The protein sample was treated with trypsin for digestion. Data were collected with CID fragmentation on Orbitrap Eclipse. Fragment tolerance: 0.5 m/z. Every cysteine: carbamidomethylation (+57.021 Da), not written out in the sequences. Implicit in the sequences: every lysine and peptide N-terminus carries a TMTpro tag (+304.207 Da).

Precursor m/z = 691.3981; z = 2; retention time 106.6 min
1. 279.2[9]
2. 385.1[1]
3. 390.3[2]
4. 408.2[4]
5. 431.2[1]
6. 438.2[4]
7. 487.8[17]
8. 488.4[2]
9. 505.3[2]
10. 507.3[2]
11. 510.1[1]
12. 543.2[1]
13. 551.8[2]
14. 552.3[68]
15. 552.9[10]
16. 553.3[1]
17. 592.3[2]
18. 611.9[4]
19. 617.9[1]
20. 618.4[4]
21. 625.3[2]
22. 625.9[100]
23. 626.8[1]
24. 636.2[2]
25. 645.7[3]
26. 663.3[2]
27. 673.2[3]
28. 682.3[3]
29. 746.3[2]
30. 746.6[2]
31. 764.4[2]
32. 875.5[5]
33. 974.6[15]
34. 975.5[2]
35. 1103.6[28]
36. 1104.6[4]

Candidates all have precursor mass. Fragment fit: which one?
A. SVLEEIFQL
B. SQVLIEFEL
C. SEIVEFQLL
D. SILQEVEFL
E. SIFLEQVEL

It is D, SILQEVEFL.

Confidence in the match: high
Fragment ions: 279.2 y2 | 408.2 y3 | 636.2 y5 | 505.3 b2 | 746.6 b4 | 875.5 b5 | 974.6 b6 | 1103.6 b7 | 682.3 precursor-H2O++ | 975.5 b6 isotope | 1104.6 b7 isotope